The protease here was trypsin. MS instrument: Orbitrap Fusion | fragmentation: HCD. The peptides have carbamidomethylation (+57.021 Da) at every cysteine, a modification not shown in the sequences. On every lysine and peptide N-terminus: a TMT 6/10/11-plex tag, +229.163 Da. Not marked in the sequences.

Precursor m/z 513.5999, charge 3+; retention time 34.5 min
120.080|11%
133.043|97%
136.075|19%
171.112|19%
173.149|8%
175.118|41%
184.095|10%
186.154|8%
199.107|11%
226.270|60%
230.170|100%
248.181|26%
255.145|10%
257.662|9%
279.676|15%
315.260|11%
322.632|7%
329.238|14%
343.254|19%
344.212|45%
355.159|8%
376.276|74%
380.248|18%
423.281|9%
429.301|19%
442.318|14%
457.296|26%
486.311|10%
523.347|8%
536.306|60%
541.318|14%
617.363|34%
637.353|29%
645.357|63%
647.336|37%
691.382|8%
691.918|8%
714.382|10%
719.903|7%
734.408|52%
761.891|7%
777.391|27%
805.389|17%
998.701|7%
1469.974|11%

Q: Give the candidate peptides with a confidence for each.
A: NIGMCPTCK (high)

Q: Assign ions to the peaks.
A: imm C(cam) (133.04); intact tag (230.17); b_1 (344.21); y_1 (376.28); a_2 (429.30); b_2 (457.30); y_2 (536.31); a_4 (617.36); y_3 (637.35); b_4 (645.36); y_4 (734.41); a_5 (777.39); b_5 (805.39)

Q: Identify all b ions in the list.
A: b1, b2, b4 and b5.

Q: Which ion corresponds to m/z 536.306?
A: m/z 536.306 is due to y_2, that is, the last 2 residues (CK), charge 1+.

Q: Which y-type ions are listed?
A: y1, y2, y3 and y4.

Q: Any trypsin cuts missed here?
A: No missed cleavages.